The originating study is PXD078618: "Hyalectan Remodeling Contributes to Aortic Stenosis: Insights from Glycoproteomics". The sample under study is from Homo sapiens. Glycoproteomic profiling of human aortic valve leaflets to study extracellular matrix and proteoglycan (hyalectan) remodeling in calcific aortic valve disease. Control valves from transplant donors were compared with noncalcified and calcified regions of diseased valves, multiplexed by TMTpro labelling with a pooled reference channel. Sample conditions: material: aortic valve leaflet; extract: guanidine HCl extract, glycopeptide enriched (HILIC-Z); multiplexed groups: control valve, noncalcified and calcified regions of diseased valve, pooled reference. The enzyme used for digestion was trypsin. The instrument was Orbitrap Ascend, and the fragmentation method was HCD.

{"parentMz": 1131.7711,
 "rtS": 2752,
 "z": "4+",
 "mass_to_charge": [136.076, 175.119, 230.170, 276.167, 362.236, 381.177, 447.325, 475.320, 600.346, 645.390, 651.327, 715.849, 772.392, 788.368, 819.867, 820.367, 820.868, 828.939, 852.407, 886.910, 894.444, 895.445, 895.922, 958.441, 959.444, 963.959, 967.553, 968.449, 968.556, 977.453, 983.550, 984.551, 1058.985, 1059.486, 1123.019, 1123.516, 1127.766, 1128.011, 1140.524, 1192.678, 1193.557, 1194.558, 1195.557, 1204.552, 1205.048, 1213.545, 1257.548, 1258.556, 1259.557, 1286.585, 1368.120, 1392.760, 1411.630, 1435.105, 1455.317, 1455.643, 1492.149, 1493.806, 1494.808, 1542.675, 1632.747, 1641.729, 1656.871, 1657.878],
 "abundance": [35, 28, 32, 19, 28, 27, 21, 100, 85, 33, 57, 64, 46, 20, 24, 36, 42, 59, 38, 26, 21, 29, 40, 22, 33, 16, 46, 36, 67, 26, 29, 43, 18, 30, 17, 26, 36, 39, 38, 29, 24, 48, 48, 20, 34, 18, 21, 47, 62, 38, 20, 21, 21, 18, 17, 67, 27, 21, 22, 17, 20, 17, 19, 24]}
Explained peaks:
  136.076 immonium Y
  175.119 y1
  276.167 y2
  600.346 y5
  651.327 b5++
  715.849 b6++
  772.392 b7++
  828.939 y11++
  852.407 b8++
  886.910 b9-H2O++
  895.922 b9++
  968.449 b10-H2O++
  977.453 b10++
  1058.985 b11++
  1059.486 b11++ 13C
  1123.019 b12++
  1123.516 b12++ 13C
  1140.524 y16++
  1192.678 y7
  1195.557 y17-H2O++
  1204.552 y17++
  1205.048 y17++ 13C
  1392.760 y9
  1493.806 y10
  1494.808 y10 13C
  1656.871 y11
  1657.878 y11 13C
Suggested sequence: [+304.2071]-K[+304.2071]C[+57.0215]Q[+0.9840]C[+57.0215]DELC[+57.0215]SYYQSC[+57.0215]C[+57.0215]TDYTAEC[+57.0215]K[+304.2071]PQVTR - 0.95
Formula: C169[13C]21H298N44[15N]6O64S6
Share of listed intensity explained: 43%
Bond coverage: 15 of 27
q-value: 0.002
Taxon: Homo sapiens
Neutral mass: 4523.055 Da